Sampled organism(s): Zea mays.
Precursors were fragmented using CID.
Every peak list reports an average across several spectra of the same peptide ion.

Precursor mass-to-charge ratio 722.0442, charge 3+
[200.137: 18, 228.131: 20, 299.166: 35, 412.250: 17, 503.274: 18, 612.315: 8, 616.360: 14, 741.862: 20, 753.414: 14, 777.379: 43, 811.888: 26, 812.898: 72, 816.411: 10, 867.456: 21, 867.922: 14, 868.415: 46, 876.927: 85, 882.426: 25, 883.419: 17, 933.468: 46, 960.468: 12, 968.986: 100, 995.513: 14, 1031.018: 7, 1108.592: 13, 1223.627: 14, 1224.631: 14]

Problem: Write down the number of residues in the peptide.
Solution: Its length is 19 residues.

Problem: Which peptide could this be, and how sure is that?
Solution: NIAIQAAC[Carbamidomethyl]VDLQNHIDQLK
ID confidence: very high, 99%

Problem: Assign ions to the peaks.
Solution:
200.137 a_2
228.131 b_2
299.166 b_3
412.250 b_4
503.274 y_4
612.315 y_10^2
616.360 y_5
741.862 y_12^2
753.414 y_6
777.379 y_13^2
812.898 y_14^2
867.456 y_7
867.922 y_15-H2O^2
868.415 y_15-NH3^2
876.927 y_15^2
933.468 y_16^2
960.468 y_17-NH3^2
968.986 y_17^2
995.513 y_8
1108.592 y_9
1223.627 y_10
1224.631 y_10 M+1

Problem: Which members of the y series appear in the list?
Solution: y4, y5, y6, y7, y8, y9, y10, y12, y13, y14, y15, y16 and y17.

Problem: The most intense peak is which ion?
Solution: m/z 968.986 is assigned as y_17^2, that is, the last 17 residues (AIQAACVDLQNHIDQLK), charge 2+.